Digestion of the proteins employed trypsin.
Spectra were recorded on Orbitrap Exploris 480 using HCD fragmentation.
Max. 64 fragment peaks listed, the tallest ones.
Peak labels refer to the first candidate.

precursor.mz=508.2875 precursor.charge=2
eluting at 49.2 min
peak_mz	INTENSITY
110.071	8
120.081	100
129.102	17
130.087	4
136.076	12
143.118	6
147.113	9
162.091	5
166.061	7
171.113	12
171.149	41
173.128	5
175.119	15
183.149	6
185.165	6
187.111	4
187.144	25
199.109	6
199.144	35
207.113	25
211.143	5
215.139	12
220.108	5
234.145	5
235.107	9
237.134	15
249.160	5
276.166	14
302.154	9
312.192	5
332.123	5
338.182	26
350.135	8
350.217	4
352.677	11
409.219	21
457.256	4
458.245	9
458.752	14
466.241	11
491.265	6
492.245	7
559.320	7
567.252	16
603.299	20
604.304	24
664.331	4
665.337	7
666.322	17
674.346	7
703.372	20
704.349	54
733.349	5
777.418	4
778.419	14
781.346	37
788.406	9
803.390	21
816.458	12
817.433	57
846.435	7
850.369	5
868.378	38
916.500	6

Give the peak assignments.
175.119 y1+ +R; 466.241 y3+ +YQ; 603.299 y4+ +H; 302.154 y4++; 704.349 y5+ +T; 352.677 y5++; 817.433 y6+ +I; 409.219 y6++; 916.500 y7+ +V; 458.752 y7++; 199.144 b2+ +VV; 171.149 a2+; 110.071 immonium H; 136.076 immonium Y

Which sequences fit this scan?
VVITHYQR, 0.99

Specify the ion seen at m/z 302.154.
m/z 302.154 represents y4++, namely the last 4 residues (HYQR), charge 2+.

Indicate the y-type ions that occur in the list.
y1, y3, y4, y5, y6 and y7.